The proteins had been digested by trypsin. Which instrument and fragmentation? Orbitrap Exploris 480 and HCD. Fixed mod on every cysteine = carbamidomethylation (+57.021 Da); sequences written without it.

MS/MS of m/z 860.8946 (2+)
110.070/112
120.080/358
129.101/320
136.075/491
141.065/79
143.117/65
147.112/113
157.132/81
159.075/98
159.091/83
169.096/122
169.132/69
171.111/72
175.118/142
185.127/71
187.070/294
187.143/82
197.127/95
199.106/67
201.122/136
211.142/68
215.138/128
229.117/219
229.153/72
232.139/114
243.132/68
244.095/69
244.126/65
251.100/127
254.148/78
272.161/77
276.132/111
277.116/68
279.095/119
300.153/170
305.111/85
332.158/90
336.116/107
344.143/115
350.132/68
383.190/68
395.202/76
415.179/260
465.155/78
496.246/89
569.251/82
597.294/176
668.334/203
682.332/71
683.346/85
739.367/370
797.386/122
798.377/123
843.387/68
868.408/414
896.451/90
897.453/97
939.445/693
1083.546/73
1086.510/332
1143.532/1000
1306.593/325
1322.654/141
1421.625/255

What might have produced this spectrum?
ADIDYGFAEAATTYGR (99%)

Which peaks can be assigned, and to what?
175.118: y1
232.139: y2
395.202: y3
496.246: y4
597.294: y5
668.334: y6
739.367: y7
868.408: y8
939.445: y9
1086.510: y10
1143.532: y11
1306.593: y12
1421.625: y13
187.070: b2
300.153: b3
415.179: b4
159.075: a2
272.161: a3
201.122: DI-28 internal
229.117: DI internal
244.126: AAT internal
251.100: DY-28 internal
276.132: GFA internal
279.095: DY internal
336.116: DYG internal
344.143: DID internal
120.080: imm. F
136.075: imm. Y

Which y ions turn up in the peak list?
y1, y2, y3, y4, y5, y6, y7, y8, y9, y10, y11, y12 and y13.